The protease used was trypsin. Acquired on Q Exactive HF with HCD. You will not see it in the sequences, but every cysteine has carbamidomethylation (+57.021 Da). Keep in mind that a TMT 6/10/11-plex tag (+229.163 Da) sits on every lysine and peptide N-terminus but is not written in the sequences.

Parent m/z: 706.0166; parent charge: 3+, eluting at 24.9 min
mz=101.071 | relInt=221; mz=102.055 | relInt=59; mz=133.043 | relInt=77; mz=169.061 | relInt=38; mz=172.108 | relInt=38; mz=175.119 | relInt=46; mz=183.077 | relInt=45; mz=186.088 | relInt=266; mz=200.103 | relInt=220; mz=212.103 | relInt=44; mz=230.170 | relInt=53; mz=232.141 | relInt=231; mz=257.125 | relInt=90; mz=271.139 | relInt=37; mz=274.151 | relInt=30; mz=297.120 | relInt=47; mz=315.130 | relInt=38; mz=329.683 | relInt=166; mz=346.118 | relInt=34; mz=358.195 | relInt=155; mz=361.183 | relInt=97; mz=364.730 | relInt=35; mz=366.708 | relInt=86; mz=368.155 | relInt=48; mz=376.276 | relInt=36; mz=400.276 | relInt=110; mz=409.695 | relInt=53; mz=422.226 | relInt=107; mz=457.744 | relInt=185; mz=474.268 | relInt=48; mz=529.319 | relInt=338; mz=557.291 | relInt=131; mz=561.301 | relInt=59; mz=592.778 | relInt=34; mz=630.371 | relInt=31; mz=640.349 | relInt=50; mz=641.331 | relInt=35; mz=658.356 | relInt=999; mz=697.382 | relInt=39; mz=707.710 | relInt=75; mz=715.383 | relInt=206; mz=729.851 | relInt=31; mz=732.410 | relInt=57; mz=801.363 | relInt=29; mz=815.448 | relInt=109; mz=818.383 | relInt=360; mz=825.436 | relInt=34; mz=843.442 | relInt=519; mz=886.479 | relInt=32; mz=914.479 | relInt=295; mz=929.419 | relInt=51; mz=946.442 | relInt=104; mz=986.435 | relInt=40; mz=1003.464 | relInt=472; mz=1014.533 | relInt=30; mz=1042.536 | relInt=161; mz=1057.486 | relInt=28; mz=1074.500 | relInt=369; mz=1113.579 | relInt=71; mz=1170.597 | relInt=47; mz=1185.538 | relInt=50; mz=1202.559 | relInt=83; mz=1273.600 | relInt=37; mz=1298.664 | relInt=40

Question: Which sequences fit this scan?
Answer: GLEEGQAQAGQCPSLEGR (99%)

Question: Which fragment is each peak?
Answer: 175.119 [y(1)], 232.141 [y(2)], 361.183 [y(3)], 474.268 [y(4)], 561.301 [y(5)], 329.683 [y(6)^2], 818.383 [y(7)], 409.695 [y(7)^2], 946.442 [y(8)], 1003.464 [y(9)], 1074.500 [y(10)], 1202.559 [y(11)], 1273.600 [y(12)], 400.276 [b(2)], 529.319 [b(3)], 658.356 [b(4)], 715.383 [b(5)], 843.442 [b(6)], 914.479 [b(7)], 1042.536 [b(8)], 1113.579 [b(9)], 1170.597 [b(10)], 1298.664 [b(11)], 641.331 [y(6)-17], 801.363 [y(7)-17], 929.419 [y(8)-17], 986.435 [y(9)-17], 1185.538 [y(11)-17], 592.778 [y(11)-18^2], 640.349 [b(4)-18], 825.436 [b(6)-18], 630.371 [a(4)], 815.448 [a(6)], 886.479 [a(7)], 172.108 [int QA-28], 186.088 [int GQ], 200.103 [int QA], 257.125 [int GQA], 271.139 [int AQA], 297.120 [int EGQ-18], 315.130 [int EGQ], 346.118 [int GQC], 101.071 [Imm-Q], 102.055 [Imm-E], 133.043 [Imm-C(cam)], 230.170 [intact tag]

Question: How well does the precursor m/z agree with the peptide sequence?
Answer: Using the theoretical m/z of 706.0145, one obtains an error of +2.9 ppm.

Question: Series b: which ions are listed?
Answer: b2, b3, b4, b5, b6, b7, b8, b9, b10 and b11.

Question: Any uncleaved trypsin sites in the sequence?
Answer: There are none.